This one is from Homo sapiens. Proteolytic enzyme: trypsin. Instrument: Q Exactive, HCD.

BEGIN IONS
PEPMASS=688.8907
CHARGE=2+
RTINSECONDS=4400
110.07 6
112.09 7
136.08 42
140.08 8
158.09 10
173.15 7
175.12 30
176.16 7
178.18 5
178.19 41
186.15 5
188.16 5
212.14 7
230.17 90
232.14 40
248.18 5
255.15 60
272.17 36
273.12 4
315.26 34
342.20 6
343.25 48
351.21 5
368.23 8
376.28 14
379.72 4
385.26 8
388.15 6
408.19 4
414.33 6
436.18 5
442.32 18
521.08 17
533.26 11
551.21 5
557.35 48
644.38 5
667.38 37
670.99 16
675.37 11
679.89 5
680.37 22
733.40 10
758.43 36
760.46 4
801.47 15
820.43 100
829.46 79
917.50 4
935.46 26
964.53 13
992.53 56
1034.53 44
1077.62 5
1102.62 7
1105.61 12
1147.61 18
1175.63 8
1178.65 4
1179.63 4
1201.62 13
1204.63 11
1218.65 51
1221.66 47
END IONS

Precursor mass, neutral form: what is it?
1375.767 Da = 2 × (m/z − 1.00728).

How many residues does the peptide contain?
11 residues.

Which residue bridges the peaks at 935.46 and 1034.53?
The interval measures 99.07 and matches valine (V), residue mass 99.07.

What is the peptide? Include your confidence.
(tmt)-LVDSGGAYLPR
Reliability: 99%

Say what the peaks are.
[(175.12, "y1+"), (272.17, "y2+"), (385.26, "y3+"), (733.40, "y7+"), (820.43, "y8+"), (935.46, "y9+"), (1034.53, "y10+"), (343.25, "b1+"), (442.32, "b2+"), (557.35, "b3+"), (644.38, "b4+"), (758.43, "b6+"), (829.46, "b7+"), (992.53, "b8+"), (1105.61, "b9+"), (158.09, "y1-NH3+"), (255.15, "y2-NH3+"), (368.23, "y3-NH3+"), (315.26, "a1+"), (414.33, "a2+"), (801.47, "a7+"), (964.53, "a8+"), (1077.62, "a9+"), (679.89, "precursor-H2O++"), (680.37, "precursor-NH3++"), (273.12, "internal SGGA"), (112.09, "imm. R-NH3"), (136.08, "imm. Y"), (230.17, "whole tag")]

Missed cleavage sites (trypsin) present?
No, none.

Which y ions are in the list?
y1, y2, y3, y7, y8, y9 and y10.